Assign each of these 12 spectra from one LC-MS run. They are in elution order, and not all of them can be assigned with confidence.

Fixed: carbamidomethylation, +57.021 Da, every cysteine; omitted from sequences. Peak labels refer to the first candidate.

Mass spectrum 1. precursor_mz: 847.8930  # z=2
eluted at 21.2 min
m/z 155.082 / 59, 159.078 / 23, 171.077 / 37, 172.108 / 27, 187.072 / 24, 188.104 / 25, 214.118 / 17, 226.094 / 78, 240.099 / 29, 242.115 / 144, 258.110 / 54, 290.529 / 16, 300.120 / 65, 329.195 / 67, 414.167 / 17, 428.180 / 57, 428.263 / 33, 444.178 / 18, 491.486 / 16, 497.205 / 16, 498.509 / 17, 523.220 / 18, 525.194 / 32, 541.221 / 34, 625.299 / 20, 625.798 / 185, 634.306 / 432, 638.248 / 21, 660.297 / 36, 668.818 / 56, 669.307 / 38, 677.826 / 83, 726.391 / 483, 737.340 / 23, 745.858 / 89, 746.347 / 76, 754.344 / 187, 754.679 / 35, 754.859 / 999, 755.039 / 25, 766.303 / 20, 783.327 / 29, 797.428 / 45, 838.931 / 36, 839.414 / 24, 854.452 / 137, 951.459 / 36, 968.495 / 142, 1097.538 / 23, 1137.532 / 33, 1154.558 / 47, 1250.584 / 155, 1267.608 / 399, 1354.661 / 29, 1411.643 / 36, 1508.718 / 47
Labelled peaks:
329.195  y(3)
428.263  y(4)
726.391  y(7)
797.428  y(8)
854.452  y(9)
968.495  y(10)
1097.538  y(11)
1154.558  y(12)
1267.608  y(13)
634.306  y(13)²⁺
677.826  y(14)²⁺
1508.718  y(16)
754.859  y(16)²⁺
187.072  b(2)
428.180  b(5)
951.459  y(10)-NH3
1137.532  y(12)-NH3
1250.584  y(13)-NH3
625.299  y(13)-H2O²⁺
625.798  y(13)-NH3²⁺
668.818  y(14)-H2O²⁺
669.307  y(14)-NH3²⁺
745.858  y(16)-H2O²⁺
746.347  y(16)-NH3²⁺
523.220  b(6)-H2O
159.078  a(2)
155.082  PG internal
171.077  P(+15.99)G internal
240.099  GSP(+15.99)-H2O internal
242.115  PGS internal
258.110  GSP(+15.99) internal
300.120  P(+15.99)GE internal
414.167  P(+15.99)GEN internal
Call: GEPGSP(+15.99)GENGAP(+15.99)GQVGPR
Est. probability: 0.75
Not ruled out: none of these (confidence 0.25)

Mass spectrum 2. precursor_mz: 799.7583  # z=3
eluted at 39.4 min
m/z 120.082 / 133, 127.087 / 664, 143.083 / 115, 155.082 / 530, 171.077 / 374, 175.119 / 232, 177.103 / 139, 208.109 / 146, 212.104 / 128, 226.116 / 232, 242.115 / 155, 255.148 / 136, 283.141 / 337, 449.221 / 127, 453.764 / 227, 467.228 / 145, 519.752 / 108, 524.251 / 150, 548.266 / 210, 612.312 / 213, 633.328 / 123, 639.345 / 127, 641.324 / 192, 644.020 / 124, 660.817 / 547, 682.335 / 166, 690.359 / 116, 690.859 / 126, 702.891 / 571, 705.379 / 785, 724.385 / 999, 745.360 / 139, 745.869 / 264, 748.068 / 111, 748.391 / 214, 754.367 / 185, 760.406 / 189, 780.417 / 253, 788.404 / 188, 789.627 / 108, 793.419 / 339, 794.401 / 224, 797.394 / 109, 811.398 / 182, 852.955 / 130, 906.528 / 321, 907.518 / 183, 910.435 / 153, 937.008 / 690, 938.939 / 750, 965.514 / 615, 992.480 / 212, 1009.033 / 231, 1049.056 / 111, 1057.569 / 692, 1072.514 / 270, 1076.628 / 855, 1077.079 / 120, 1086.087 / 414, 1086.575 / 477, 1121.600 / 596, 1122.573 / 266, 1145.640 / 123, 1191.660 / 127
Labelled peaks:
175.119  y(1)
906.528  y(10)
453.764  y(10)²⁺
1076.628  y(12)
1191.660  y(13)
702.891  y(15)²⁺
760.406  y(16)²⁺
852.955  y(18)²⁺
937.008  y(20)²⁺
965.514  y(21)²⁺
1009.033  y(22)²⁺
1057.569  y(23)²⁺
1086.087  y(24)²⁺
724.385  y(24)³⁺
1121.600  y(25)²⁺
748.068  y(25)³⁺
780.417  y(26)³⁺
155.082  b(2)
226.116  b(3)
283.141  b(4)
467.228  b(6)
524.251  b(7)
992.480  b(12)
660.817  b(15)²⁺
745.869  b(17)²⁺
794.401  b(18)²⁺
1049.056  y(23)-NH3²⁺
1077.079  y(24)-H2O²⁺
208.109  b(3)-H2O
449.221  b(6)-H2O
127.087  a(2)
255.148  a(4)
793.419  p-H2O³⁺
242.115  GPS internal
Call: GPAGPSGPAGKDGRN(+0.98)GLPGPVGPAGVR as its M+1 isotope
Est. probability: 0.50
Not ruled out: none of these (confidence 0.50)

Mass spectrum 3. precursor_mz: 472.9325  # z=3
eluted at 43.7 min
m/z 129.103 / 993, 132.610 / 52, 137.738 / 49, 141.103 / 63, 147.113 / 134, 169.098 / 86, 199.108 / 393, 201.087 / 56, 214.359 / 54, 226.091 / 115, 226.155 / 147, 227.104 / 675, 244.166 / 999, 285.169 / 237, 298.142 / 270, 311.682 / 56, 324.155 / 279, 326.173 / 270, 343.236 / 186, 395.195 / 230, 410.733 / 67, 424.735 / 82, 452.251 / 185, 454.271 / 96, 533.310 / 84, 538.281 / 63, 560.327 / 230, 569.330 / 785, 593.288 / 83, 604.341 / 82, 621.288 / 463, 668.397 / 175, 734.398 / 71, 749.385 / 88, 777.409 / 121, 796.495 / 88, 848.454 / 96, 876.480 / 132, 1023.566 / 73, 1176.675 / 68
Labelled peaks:
147.113  y(1)
244.166  y(2)
343.236  y(3)
569.330  y(5)
285.169  y(5)²⁺
668.397  y(6)
796.495  y(7)
560.327  y(10)²⁺
227.104  b(2)
298.142  b(3)
395.195  b(4)
621.288  b(6)
749.385  b(7)
848.454  b(8)
424.735  b(8)²⁺
129.103  y(1)-H2O
226.155  y(2)-H2O
454.271  y(4)-H2O
199.108  a(2)
141.103  AP-CO internal
169.098  AP internal
201.087  EA internal
324.155  PPE internal
326.173  VPE internal
452.251  PPEK internal
Call: PEAPPEKVPEVPK
Est. probability: 0.99
Mods: none | Molecular formula: C65H105N15O20 | Precursor mass error: +6.8 ppm | Share of listed intensity explained: 86% | Bonds covered: 9 of 12 | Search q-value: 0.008 | Protein match: Titin (TTN, A0ABM5EUM0)

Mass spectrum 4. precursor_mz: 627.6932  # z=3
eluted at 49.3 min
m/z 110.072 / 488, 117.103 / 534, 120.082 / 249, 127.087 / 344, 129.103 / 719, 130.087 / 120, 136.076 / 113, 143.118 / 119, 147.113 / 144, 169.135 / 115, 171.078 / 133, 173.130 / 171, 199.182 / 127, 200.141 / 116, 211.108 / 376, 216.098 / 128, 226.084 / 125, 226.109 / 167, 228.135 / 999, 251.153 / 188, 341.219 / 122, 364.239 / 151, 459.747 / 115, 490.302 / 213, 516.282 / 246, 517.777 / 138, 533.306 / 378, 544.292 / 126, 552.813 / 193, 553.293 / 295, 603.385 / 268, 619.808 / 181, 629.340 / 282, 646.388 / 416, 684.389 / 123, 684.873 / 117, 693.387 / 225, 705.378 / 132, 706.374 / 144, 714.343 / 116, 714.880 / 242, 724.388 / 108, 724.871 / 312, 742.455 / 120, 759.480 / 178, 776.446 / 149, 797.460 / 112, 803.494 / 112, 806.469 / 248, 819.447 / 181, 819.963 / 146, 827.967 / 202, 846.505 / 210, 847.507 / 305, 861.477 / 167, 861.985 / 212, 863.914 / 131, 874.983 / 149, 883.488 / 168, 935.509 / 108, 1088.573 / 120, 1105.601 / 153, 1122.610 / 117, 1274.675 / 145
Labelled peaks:
147.113  y(1)
533.306  y(4)
646.388  y(5)
759.480  y(6)
846.505  y(7)
228.135  b(2)
341.219  b(3)
129.103  y(1)-H2O
130.087  y(1)-NH3
516.282  y(4)-NH3
742.455  y(6)-NH3
705.378  y(12)-H2O²⁺
211.108  b(2)-NH3
553.293  b(10)-NH3²⁺
200.141  a(2)
110.072  imm H
Call: VQLLHTQNTSLINTK(+43.01)K
Est. probability: 0.40
Not ruled out: none of these (confidence 0.60)

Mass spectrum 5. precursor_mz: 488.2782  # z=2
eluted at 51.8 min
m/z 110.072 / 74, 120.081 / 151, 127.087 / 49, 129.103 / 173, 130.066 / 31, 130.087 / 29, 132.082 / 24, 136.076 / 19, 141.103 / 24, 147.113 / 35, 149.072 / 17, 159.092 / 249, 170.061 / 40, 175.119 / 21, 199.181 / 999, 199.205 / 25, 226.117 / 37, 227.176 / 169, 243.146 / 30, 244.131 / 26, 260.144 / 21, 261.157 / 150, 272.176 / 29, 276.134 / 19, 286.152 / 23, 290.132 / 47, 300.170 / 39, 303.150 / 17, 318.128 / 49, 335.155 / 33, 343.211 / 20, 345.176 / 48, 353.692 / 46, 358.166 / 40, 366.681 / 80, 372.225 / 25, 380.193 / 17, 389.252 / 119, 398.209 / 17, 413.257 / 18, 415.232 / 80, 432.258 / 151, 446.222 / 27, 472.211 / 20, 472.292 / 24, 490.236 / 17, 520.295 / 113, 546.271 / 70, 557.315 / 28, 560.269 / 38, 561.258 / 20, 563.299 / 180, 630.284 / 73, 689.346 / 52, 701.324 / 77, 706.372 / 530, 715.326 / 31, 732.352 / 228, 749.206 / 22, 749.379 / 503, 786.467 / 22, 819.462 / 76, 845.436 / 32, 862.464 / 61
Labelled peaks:
147.113  y(1)
261.157  y(2)
432.258  y(3)
563.299  y(4)
749.379  y(5)
862.464  y(6)
227.176  b(2)
413.257  b(3)
129.103  y(1)-H2O
130.087  y(1)-NH3
243.146  y(2)-H2O
244.131  y(2)-NH3
415.232  y(3)-NH3
546.271  y(4)-NH3
732.352  y(5)-NH3
366.681  y(5)-NH3²⁺
845.436  y(6)-NH3
199.181  a(2)
272.176  IW-CO internal
286.152  K(+43.01)N internal
290.132  WM-CO internal
300.170  IW internal
303.150  MK(+43.01) internal
318.128  WM internal
159.092  imm W
Call: IIWMK(+43.01)NK
Est. probability: 0.90
Mods: carbamylation on K5 | Molecular formula: C45H74N12O10S | Precursor mass error: +4.8 ppm | Share of listed intensity explained: 62% | Bonds covered: 6 of 6 | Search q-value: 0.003

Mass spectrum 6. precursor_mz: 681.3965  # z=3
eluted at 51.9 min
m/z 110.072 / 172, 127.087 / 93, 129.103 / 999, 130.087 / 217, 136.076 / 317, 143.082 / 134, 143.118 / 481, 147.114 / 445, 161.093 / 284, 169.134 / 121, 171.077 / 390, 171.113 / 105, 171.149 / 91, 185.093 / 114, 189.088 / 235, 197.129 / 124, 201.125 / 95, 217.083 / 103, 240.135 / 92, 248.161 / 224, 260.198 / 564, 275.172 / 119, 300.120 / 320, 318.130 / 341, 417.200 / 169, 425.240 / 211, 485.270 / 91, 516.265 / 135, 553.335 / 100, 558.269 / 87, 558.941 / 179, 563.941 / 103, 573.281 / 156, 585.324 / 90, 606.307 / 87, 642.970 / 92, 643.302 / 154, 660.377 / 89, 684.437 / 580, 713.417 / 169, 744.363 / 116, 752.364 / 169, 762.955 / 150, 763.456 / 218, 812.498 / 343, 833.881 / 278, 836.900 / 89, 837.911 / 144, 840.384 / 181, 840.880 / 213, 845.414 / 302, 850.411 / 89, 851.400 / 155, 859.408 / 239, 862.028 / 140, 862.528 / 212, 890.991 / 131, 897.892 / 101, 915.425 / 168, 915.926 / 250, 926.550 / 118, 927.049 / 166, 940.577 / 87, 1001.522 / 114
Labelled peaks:
147.114  y(1)
260.198  y(2)
684.437  y(6)
940.577  y(8)
713.417  y(12)²⁺
762.955  y(13)²⁺
812.498  y(14)²⁺
862.028  y(15)²⁺
926.550  y(16)²⁺
189.088  b(2)
318.130  b(3)
417.200  b(4)
516.265  b(5)
1001.522  b(9)
890.991  b(16)²⁺
129.103  y(1)-H2O
130.087  y(1)-NH3
171.077  b(2)-H2O
300.120  b(3)-H2O
606.307  b(11)-NH3²⁺
161.093  a(2)
425.240  PVLD internal
763.456  y(13)²⁺+i
862.528  y(15)²⁺+i
927.049  y(16)²⁺+i
Call: TSEVVVKEEVQKPVLDLK as its M+2 isotope
Est. probability: 0.99
Mods: none | Molecular formula: C91H158N22O30 | Share of listed intensity explained: 53% | Bonds covered: 10 of 17 | Protein match: Titin (TTN, A0ABM5EUM0)

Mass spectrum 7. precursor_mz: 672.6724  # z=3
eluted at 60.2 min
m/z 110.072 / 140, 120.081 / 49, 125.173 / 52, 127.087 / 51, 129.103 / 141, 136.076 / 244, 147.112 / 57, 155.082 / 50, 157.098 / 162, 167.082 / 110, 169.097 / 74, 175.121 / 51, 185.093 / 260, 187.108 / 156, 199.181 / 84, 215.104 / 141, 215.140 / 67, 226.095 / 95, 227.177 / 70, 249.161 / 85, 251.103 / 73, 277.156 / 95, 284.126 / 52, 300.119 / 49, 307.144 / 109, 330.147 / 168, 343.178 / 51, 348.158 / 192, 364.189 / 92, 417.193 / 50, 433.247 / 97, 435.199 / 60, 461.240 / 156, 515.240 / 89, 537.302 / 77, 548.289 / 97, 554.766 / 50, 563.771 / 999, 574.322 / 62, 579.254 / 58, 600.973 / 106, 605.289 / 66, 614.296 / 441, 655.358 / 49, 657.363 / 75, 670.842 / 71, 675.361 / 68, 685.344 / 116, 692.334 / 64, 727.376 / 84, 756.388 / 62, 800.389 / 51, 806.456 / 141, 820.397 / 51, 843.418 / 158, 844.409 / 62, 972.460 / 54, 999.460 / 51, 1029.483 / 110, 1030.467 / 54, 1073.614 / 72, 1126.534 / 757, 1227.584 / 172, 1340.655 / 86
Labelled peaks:
147.112  y(1)
307.144  y(2)
435.199  y(3)
548.289  y(4)
685.344  y(5)
343.178  y(5)²⁺
756.388  y(6)
843.418  y(7)
972.460  y(8)
1029.483  y(9)
515.240  y(9)²⁺
1126.534  y(10)
563.771  y(10)²⁺
1227.584  y(11)
614.296  y(11)²⁺
670.842  y(12)²⁺
727.376  y(13)²⁺
600.973  y(16)³⁺
215.104  b(2)
129.103  y(1)-H2O
417.193  y(3)-H2O
554.766  y(10)-H2O²⁺
605.289  y(11)-H2O²⁺
187.108  a(2)
127.087  PG-CO internal
155.082  PG internal
157.098  PS-CO internal
167.082  PS-H2O internal
185.093  PS internal
199.181  LL-CO internal
215.140  LT internal
227.177  LL internal
249.161  YL-CO internal
251.103  SY internal
277.156  YL internal
284.126  PGE internal
300.119  DPS internal
330.147  PSY-H2O internal
348.158  PSY internal
364.189  SYL internal
461.240  PSYL internal
574.322  PSYLL internal
579.254  PGESAH internal
110.072  imm H
136.076  imm Y
Call: VDPSYLLTPGESAHLQCK as its M+1 isotope
Est. probability: 0.99
Mods: only the fixed ones | Molecular formula: C88H139N23O29S | Share of listed intensity explained: 83% | Bonds covered: 14 of 17 | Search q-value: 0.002 | Protein match: Titin (TTN, A0ABM5EUM0)

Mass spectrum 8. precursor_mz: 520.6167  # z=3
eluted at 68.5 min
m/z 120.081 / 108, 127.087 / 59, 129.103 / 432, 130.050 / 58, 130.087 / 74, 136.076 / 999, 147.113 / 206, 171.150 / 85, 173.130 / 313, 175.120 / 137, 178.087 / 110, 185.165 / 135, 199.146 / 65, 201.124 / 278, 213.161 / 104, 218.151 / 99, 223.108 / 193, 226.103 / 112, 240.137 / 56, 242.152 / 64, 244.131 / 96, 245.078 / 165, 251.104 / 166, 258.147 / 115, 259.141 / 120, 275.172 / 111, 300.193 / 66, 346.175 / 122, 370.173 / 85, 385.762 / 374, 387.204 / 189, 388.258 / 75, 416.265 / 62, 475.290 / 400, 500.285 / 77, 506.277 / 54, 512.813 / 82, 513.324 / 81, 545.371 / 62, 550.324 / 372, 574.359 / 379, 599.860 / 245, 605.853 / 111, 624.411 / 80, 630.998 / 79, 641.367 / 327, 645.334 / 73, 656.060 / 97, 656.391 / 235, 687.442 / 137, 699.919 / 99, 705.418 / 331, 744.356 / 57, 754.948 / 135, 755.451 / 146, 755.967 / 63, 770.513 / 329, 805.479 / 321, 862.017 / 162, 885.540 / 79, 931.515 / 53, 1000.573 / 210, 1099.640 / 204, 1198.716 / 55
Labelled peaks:
147.113  y(1)
275.172  y(2)
388.258  y(3)
475.290  y(4)
574.359  y(5)
687.442  y(6)
931.515  y(8)
259.141  b(2)
387.204  b(3)
500.285  b(4)
744.356  b(6)
129.103  y(1)-H2O
130.087  y(1)-NH3
258.147  y(2)-NH3
370.173  b(3)-NH3
Call: SK(+43.01)QLEDELVSLQK
Est. probability: 0.80
Not ruled out: (+43.01)-SKQLEDELVSLQK (confidence 0.10)
Protein match: Tropomyosin alpha-1 chain isoform X1 (TPM1, A0A6J0SVJ1)

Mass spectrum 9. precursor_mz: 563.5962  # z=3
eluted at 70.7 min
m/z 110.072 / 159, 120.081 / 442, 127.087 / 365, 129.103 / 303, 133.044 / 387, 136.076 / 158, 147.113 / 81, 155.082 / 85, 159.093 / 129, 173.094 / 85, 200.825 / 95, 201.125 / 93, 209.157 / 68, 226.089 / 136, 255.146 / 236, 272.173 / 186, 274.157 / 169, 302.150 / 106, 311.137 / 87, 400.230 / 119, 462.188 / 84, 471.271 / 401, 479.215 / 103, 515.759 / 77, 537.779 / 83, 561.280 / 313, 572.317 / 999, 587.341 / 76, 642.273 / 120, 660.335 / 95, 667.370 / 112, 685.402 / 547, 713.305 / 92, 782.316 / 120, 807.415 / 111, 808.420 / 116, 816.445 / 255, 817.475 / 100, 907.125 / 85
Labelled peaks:
272.173  y(2)
400.230  y(3)
471.271  y(4)
572.317  y(5)
685.402  y(6)
816.445  y(7)
479.215  b(3)
642.273  b(4)
713.305  b(5)
255.146  y(2)-NH3
462.188  b(3)-NH3
155.082  TA-H2O internal
173.094  TA internal
120.081  imm F
133.044  imm C(cam)
136.076  imm Y
Call: K(+43.01)CFYACMLTAQPR
Est. probability: 0.55
Not ruled out: (+43.01)-KCFYACMLTAQPR (confidence 0.30); none of these (confidence 0.15)
Protein match: Elongation factor 2 (EEF2, A0A6J0SJC9)

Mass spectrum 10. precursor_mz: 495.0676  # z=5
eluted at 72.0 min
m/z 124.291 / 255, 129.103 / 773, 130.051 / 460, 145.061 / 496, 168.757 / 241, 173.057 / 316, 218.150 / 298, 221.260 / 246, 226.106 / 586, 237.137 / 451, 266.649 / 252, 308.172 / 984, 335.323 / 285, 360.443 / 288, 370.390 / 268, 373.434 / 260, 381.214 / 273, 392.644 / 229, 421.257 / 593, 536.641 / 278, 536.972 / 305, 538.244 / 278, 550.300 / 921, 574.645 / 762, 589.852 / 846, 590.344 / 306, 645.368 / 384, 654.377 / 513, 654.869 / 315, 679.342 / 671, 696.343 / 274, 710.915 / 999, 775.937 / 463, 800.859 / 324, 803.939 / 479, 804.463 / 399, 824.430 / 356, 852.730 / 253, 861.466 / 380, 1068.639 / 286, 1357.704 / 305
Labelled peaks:
218.150  y(2)
381.214  y(3)
696.343  y(5)
824.430  y(6)
589.852  y(9)²⁺
654.377  y(10)²⁺
710.915  y(11)²⁺
861.466  y(14)²⁺
574.645  y(14)³⁺
237.137  b(2)
308.172  b(3)
421.257  b(4)
550.300  b(5)
679.342  b(6)
129.103  y(1)-H2O
645.368  y(10)-H2O²⁺
266.649  b(5)-H2O²⁺
145.061  N(+0.98)G-CO internal
173.057  N(+0.98)G internal
Call: VHALEEAN(+0.98)GELELKIKEWYAK
Est. probability: 0.60
Not ruled out: VHALEEANGELELKIKEWYAK as its M+1 isotope (confidence 0.30)
Protein match: IF rod domain-containing protein (LOC110074871, A0ABM5GM12)

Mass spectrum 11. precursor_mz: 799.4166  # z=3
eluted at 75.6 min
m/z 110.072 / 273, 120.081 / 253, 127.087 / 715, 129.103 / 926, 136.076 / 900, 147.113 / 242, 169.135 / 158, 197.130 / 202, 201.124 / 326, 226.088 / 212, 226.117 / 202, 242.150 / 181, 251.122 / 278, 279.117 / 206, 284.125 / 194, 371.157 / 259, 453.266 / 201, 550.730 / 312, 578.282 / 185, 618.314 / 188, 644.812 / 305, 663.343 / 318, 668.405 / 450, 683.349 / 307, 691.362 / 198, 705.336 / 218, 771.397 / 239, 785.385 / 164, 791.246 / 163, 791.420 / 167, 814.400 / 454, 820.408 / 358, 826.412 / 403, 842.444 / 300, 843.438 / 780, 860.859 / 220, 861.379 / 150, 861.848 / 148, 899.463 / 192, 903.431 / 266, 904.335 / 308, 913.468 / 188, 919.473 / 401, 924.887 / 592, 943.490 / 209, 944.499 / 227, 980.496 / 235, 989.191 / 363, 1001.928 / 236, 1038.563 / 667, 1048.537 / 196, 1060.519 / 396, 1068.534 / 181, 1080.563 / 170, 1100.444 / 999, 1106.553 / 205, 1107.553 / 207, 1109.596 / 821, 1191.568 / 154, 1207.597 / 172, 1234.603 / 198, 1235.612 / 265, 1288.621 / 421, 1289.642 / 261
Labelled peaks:
147.113  y(1)
578.282  y(6)
691.362  y(7)
820.408  y(8)
919.473  y(9)
201.124  b(2)
771.397  b(7)
842.444  b(8)
943.490  b(9)
1106.553  b(10)
1234.603  b(11)
129.103  y(1)-H2O
843.438  b(15)-H2O²⁺
242.150  AVA internal
136.076  imm Y
944.499  b(9)+i
1107.553  b(10)+i
1235.612  b(11)+i
Call: SLDREAVATYQLQVEITDASGK as its M+2 isotope
Est. probability: 0.95
Mods: none | Molecular formula: C102H168N28O38 | Share of listed intensity explained: 31% | Bonds covered: 11 of 21 | Protein match: Cadherin-13 (CDH13, A0A6J0UAB1)

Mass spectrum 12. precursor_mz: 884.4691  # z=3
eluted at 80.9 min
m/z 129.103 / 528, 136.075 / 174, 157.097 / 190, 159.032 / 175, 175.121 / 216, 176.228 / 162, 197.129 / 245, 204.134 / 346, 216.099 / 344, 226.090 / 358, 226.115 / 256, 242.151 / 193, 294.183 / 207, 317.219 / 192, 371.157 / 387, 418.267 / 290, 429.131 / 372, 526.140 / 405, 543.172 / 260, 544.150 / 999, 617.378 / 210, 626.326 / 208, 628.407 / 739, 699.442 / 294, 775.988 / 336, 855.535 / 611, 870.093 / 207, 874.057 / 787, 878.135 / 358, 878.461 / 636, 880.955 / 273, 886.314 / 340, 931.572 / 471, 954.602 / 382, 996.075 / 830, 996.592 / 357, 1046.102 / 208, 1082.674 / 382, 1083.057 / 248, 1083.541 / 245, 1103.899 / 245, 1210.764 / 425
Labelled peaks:
204.134  y(2)
317.219  y(3)
418.267  y(4)
628.407  y(6)
699.442  y(7)
855.535  y(9)
954.602  y(10)
1082.674  y(11)
1210.764  y(12)
775.988  y(15)²⁺
874.057  y(17)²⁺
931.572  y(18)²⁺
996.075  y(19)²⁺
216.099  b(2)
129.103  y(1)-H2O
429.131  b(4)-NH3
543.172  b(5)-H2O
544.150  b(5)-NH3
886.314  b(8)-H2O
878.135  p-H2O³⁺
878.461  p-NH3³⁺
157.097  VG internal
197.129  PV internal
242.151  LQ internal
Call: QSDDDVEDPVLQVKQVGVAPLTIGK as its M+1 isotope
Est. probability: 0.95
Mods: none | Molecular formula: C115H192N30O41 | Share of listed intensity explained: 70% | Bonds covered: 14 of 24 | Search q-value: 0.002 | Protein match: Collagen alpha-3(VI) chain isoform X2 (COL6A3, A0A6J0UD58)

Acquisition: The study's record names Anolis carolinensis and Pogona vitticeps. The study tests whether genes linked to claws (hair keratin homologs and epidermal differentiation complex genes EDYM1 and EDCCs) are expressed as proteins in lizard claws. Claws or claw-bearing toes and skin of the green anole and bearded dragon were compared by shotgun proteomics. Tissue lysed in urea/thiourea/CHAPSO/DTT at 70 °C, homogenized, reduced, alkylated, SP3 bead cleanup, trypsin/LysC digestion, SPE; nano-LC Ultimate 3000 with Orbitrap Exploris 480 and FAIMS. The sample: material: back skin. The proteins underwent trypsin digestion. Tandem mass spectra were obtained on Orbitrap Exploris 480 by means of HCD fragmentation.